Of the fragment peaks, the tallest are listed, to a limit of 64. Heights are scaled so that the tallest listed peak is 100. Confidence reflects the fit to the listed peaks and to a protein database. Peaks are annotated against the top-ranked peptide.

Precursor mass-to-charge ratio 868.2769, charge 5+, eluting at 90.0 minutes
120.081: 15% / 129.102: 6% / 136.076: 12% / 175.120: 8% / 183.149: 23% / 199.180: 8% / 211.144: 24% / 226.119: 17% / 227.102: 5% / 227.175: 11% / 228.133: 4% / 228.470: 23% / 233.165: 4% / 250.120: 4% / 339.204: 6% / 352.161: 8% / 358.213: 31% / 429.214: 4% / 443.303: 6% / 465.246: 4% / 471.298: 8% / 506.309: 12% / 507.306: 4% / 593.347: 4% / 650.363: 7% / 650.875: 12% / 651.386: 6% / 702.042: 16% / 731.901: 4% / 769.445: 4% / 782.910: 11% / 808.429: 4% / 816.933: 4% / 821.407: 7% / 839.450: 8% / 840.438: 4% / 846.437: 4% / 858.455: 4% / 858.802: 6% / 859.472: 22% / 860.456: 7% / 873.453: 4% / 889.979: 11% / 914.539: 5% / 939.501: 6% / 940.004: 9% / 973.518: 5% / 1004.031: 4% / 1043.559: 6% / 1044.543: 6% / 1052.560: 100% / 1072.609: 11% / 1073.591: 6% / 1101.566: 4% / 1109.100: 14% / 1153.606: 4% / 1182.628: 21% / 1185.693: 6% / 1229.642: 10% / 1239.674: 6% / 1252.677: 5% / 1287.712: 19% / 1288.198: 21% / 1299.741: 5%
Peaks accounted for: {"120.081": "immonium F", "136.076": "immonium Y", "175.120": "y1", "183.149": "int. IP-CO", "199.180": "a2", "211.144": "int. IP", "227.102": "int. PE", "227.175": "b2", "228.133": "int. VQ", "358.213": "int. PIF", "471.298": "int. IPIF", "593.347": "b10²⁺", "650.363": "b11²⁺", "702.042": "y18³⁺", "731.901": "b12²⁺", "782.910": "y13²⁺", "816.933": "b14-H2O²⁺", "839.450": "y14²⁺", "858.802": "y22³⁺", "889.979": "y15²⁺", "939.501": "y16²⁺", "940.004": "y16²⁺ M+1", "1004.031": "y17²⁺", "1043.559": "y18-H2O²⁺", "1052.560": "y18²⁺", "1072.609": "b9", "1109.100": "y19²⁺", "1153.606": "y9-H2O", "1182.628": "y20²⁺", "1185.693": "b10", "1287.712": "y22²⁺", "1299.741": "b11"}
Best match: LLVQDKFEVLNYTSIPIFLPEVTIGAHQTDRVLHQFR
Certainty: 0.90
PTMs: none; Theoretical neutral mass: 4336.3372 Da; Mass error: +2.5 ppm; Matched intensity: 64%; Bonds covered: 15 of 36; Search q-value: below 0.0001; Protein: NADH dehydrogenase [ubiquinone] 1 alpha subcomplex subunit 10, mitochondrial (NDUFA10, O95299); Taxon: Homo sapiens

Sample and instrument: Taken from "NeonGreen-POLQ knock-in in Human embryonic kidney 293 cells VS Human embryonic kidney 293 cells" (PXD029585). In terms of species, the sample is from Homo sapiens. Sample details: strain: HEK-293T; material: nuclear extract; extract: mNeonGreen-Trap immunoprecipitation. Protease for the digest: trypsin. For these measurements the instrument was Orbitrap Exploris 480 and fragmentation was done by HCD.